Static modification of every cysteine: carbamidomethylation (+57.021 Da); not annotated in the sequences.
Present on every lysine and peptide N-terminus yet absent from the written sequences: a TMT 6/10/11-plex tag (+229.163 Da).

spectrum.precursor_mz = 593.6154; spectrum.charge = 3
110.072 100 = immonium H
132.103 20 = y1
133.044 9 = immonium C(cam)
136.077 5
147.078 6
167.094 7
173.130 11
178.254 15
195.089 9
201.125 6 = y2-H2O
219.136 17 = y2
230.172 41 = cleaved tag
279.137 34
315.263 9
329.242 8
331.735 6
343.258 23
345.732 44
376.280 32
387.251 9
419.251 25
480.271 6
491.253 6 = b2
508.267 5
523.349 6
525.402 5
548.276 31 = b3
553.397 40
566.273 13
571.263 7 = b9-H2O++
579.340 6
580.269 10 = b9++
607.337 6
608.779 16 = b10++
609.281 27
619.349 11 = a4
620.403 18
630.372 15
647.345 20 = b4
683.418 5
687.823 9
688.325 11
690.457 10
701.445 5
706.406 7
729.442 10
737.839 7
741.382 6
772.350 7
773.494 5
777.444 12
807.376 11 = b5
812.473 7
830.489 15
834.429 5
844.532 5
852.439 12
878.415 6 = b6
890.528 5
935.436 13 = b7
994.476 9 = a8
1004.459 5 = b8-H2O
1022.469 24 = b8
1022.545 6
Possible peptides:
  TCGVCAGSHGWASSL: secure, 99%
Error: +9.3 ppm
Bonds covered: 11 of 14
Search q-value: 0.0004
Source protein: Hydrogen:quinone oxidoreductase (Dhaf_2742, B8FWF6)
Organism: Desulfitobacterium hafniense
Precursor neutral mass: 1777.824 Da
Specificity: one end was not made by the enzyme
Order taken from the database: T1-C2, W11-S13

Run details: The sample originates from Desulfitobacterium hafniense DCB-2. Recorded for this sample: strain: DCB-2; material: cells; extract: OFF-Gel peptide fraction; fraction: 09. Enzyme used for proteolysis: trypsin. Acquisition: HCD on Orbitrap Fusion Lumos.